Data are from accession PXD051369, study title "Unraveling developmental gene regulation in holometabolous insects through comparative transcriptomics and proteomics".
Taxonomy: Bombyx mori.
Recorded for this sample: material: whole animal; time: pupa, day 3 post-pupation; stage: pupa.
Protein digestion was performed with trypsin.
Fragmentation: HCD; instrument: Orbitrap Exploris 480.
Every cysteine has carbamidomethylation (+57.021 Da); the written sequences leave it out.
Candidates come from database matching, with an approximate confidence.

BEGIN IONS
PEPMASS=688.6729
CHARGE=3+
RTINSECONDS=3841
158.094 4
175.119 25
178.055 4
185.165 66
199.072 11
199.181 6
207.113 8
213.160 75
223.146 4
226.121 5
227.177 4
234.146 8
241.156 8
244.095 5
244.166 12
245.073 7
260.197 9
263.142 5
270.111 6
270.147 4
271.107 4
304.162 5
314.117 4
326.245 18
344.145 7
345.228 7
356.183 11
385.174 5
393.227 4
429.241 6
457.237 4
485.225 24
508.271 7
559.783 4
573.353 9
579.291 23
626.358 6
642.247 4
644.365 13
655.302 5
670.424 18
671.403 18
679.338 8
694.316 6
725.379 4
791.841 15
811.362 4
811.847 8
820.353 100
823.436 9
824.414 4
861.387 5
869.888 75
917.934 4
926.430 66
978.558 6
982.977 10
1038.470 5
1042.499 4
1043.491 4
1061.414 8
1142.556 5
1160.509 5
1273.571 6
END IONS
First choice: VLLVGGSERDNTEDGEFAR, confident
Molecular formula: C86H138N26O33; Precursor mass error: +2.4 ppm; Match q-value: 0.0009; Protein: Vinculin (A0A8R2M8N6); Organism: Bombyx mori; Observed mass: 2062.997 Da
Peak assignments: {"y1 +R": 175.12, "y3 +FA": 393.23, "y5 +GE": 579.29, "y6 +D": 694.32, "y14 2+": 791.84, "y15 2+ +G": 820.35, "y16 2+ +V": 869.89, "y17 2+ +L": 926.43, "y18 2+ +L": 982.98, "b2 +VL": 213.16, "b3 +L": 326.25, "y1-NH3": 158.09, "y15-NH3 2+": 811.85, "a2": 185.17, "LL-CO internal": 199.18, "LL internal": 227.18}